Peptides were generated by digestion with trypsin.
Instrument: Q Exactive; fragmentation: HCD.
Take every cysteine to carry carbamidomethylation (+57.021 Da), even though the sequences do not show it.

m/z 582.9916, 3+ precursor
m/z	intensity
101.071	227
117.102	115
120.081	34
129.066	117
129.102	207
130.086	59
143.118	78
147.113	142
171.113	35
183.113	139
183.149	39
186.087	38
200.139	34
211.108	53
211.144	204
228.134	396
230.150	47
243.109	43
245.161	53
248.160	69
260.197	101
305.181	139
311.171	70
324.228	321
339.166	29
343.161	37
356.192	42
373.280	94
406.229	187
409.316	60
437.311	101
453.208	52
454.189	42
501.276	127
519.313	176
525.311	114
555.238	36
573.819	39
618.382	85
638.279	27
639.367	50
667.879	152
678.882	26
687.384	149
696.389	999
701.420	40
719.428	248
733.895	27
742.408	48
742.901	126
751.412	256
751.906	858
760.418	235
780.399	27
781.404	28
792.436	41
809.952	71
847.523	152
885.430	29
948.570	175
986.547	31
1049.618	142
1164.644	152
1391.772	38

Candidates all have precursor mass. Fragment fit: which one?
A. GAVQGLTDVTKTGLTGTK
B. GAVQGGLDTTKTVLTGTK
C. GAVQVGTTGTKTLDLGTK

Candidate B: GAVQGGLDTTKTVLTGTK. Number of matched b and y ions: 13 for A, 21 for B and 10 for C.

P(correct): 99%
Assigned peaks: 147.11 -> y1 +K; 248.16 -> y2 +T; 305.18 -> y3 +G; 406.23 -> y4 +T; 519.31 -> y5 +L; 618.38 -> y6 +V; 719.43 -> y7 +T; 847.52 -> y8 +K; 948.57 -> y9 +T; 1049.62 -> y10 +T; 525.31 -> y10(2+); 1164.64 -> y11 +D; 639.37 -> y12(2+) +L; 667.88 -> y13(2+) +G; 1391.77 -> y14 +G; 696.39 -> y14(2+); 760.42 -> y15(2+) +Q; 809.95 -> y16(2+) +V; 129.07 -> b2 +GA; 228.13 -> b3 +V; 356.19 -> b4 +Q; 129.10 -> y1-H2O; 130.09 -> y1-NH3; 230.15 -> y2-H2O; 701.42 -> y7-H2O; 573.82 -> y11-H2O(2+); 687.38 -> y14-H2O(2+); 751.41 -> y15-H2O(2+); 751.91 -> y15-NH3(2+); 339.17 -> b4-NH3; 453.21 -> b6-NH3; 101.07 -> a2; 200.14 -> a3; 143.12 -> int AV-CO; 171.11 -> int AV; 186.09 -> int QG; 243.11 -> int QGG; 343.16 -> int GGLD